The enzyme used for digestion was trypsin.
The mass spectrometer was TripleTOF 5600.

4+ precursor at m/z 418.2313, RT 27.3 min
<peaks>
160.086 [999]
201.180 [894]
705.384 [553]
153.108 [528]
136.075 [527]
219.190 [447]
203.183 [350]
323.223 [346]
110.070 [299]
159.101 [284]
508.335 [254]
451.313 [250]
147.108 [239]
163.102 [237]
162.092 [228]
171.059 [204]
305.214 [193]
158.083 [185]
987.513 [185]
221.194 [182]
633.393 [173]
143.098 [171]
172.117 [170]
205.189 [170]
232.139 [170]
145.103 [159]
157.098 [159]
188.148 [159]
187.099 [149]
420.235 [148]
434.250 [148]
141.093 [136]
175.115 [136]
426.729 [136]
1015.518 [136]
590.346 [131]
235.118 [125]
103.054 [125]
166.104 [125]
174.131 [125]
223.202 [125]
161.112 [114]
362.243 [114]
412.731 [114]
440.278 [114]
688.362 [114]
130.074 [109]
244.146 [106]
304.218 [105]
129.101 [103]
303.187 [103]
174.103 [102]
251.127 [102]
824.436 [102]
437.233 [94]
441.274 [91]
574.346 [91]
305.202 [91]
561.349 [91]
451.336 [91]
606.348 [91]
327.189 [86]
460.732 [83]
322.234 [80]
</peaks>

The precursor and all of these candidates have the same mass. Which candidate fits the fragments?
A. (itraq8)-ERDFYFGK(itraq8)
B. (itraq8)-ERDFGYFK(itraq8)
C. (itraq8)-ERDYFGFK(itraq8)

(itraq8)-ERDFYFGK(itraq8), listed as A. Matched b and y ions: 7 for A, 5 for B and 5 for C.

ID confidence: confident
Assigned peaks:
- imm(Y), 136.075
- b4++, 426.729
- b1, 434.250
- y1, 451.313
- y2, 508.335
- b2, 590.346
- b3-NH3, 688.362
- b3, 705.384
- a5, 987.513
- b5, 1015.518